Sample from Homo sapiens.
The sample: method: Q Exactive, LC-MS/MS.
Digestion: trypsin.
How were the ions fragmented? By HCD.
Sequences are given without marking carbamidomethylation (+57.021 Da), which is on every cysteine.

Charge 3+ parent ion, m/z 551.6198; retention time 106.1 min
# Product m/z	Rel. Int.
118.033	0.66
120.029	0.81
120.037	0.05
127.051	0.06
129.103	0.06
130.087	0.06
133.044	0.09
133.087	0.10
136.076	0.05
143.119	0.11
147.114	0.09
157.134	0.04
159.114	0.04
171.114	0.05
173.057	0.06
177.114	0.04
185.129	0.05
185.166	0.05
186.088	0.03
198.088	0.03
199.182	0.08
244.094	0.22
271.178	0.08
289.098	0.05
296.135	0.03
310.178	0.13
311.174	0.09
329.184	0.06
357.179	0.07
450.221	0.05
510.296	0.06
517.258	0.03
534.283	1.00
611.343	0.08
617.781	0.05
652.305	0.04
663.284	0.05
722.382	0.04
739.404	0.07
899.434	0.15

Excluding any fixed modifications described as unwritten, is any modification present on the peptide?
Nope.

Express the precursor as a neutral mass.
The expression (m/z − 1.00728) × 3 evaluates to 1651.838 Da.

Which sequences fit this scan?
GDALVAGGICQTSIYK
Confidence: 0.99

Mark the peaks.
129.103 → y1-H2O
130.087 → y1-NH3
133.044 → immonium C(cam)
136.076 → immonium Y
147.114 → y1
173.057 → b2
186.088 → internal-AGG
244.094 → b3
310.178 → y2
329.184 → a4
357.179 → b4
450.221 → y7++
510.296 → y4
611.343 → y5
722.382 → y6-NH3
739.404 → y6
899.434 → y7

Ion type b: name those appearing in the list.
b2, b3 and b4.

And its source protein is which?
S-methylmethionine--homocysteine S-methyltransferase BHMT2 (BHMT2, Q9H2M3), residues 105 to 120.

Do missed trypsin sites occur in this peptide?
Zero.

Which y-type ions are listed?
y1, y2, y4, y5, y6 and y7.